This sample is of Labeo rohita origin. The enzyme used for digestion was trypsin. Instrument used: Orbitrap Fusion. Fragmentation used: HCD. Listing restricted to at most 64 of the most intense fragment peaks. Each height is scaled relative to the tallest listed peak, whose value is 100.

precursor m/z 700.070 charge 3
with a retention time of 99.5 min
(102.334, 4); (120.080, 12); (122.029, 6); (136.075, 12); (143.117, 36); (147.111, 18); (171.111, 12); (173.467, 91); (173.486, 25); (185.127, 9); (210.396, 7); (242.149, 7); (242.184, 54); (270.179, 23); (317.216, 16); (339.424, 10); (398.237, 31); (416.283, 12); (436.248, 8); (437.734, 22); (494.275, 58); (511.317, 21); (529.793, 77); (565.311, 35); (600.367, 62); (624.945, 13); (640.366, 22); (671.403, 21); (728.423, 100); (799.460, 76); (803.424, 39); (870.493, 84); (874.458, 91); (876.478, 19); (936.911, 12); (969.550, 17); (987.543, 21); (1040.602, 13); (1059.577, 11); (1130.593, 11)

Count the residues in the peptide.
21 residues long.

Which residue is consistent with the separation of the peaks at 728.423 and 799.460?
Here the gap is 71.037, a match for alanine (A) with its residue mass of 71.037.

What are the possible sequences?
#1 [+57.0215]-LVQIEYALAAVAAGAPSVGIK 85%
#2 other 15%

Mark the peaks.
ion	m/z
imm. Y	136.08
a1	143.12
y1	147.11
b1	171.11
internal AL	185.13
internal QI	242.15
a2	242.18
b2	270.18
y3	317.22
b3	398.24
y4	416.28
b4	511.32
y6	600.37
b5	640.37
y7	671.40
y8	728.42
y9	799.46
b6	803.42
y10	870.49
b7	874.46
b8	987.54
y12	1040.60

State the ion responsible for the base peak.
That's y8 at m/z 728.423, in other words the last 8 residues (GAPSVGIK), charge 1+.

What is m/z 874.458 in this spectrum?
What appears at m/z 874.458 is b7, namely the first 7 residues (LVQIEYA), charge 1+.

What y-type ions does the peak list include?
y1, y3, y4, y6, y7, y8, y9, y10 and y12.

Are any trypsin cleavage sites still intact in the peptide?
Count: 0.